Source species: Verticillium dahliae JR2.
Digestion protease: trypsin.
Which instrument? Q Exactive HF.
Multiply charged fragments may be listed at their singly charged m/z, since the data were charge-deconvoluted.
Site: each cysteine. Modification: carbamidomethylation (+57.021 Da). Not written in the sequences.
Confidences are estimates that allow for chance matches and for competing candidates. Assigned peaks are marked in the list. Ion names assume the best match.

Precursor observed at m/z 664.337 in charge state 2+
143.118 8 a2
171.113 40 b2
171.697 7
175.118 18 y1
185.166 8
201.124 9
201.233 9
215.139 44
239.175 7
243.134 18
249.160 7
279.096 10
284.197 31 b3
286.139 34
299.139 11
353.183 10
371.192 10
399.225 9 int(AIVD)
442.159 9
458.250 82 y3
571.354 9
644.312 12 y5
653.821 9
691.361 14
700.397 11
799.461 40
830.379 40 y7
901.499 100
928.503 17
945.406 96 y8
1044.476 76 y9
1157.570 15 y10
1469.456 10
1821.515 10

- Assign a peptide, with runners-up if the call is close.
  VAIVDGEADPWR - 0.99

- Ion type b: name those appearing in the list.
  b2 and b3.

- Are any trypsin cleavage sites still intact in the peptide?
  There are none.

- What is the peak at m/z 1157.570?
  The ion y10 accounts for m/z 1157.570: the last 10 residues (IVDGEADPWR), charge 1+.